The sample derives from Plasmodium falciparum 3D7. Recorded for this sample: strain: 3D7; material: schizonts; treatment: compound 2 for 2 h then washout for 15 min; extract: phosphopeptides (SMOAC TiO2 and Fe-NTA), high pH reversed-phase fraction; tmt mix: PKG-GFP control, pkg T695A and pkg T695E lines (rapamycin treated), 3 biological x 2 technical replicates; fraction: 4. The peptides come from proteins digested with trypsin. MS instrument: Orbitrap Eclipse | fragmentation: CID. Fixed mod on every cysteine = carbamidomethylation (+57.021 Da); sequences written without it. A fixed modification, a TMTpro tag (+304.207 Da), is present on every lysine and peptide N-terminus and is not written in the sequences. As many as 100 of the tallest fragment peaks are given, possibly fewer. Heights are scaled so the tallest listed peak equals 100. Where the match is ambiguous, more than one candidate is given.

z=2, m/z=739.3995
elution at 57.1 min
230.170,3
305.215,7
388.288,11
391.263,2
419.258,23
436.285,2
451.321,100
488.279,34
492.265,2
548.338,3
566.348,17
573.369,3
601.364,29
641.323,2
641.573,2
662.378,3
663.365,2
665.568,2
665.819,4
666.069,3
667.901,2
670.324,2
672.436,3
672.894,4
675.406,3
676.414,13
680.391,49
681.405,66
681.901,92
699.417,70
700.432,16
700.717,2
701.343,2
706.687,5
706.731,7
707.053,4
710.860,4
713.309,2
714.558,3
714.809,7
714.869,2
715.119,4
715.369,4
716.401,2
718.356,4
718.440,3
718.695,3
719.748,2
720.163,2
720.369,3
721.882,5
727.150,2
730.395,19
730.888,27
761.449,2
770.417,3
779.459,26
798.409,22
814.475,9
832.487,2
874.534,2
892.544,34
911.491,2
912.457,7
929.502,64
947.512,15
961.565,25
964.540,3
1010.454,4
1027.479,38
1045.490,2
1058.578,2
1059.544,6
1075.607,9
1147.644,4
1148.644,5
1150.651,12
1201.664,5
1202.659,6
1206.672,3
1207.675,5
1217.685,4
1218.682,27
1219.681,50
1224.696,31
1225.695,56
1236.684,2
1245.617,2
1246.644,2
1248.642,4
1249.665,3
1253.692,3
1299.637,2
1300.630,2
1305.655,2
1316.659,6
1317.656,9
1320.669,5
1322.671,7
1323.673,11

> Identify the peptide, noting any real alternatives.
NS[Phospho]LVNDK
How sure: firm

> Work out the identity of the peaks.
  451.321 y1
  566.348 y2
  680.391 y3
  779.459 y4
  892.544 y5
  1059.544 y6
  419.258 b1
  798.409 b4
  912.457 b5
  1027.479 b6
  548.338 y2-H2O
  662.378 y3-H2O
  663.365 y3-NH3
  761.449 y4-H2O
  874.534 y5-H2O
  961.565 y6-H3PO4
  488.279 b2-H3PO4
  601.364 b3-H3PO4
  700.432 b4-H3PO4
  814.475 b5-H3PO4
  929.502 b6-H3PO4
  1010.454 b6-NH3
  391.263 a1
  770.417 a4
  730.395 p-H2O(2+)
  730.888 p-NH3(2+)
  305.215 intact tag

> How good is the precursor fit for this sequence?
The theoretical value, m/z 739.3990, yields a relative error of +0.7 ppm.

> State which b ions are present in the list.
b1, b4, b5 and b6.

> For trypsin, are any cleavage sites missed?
No, none.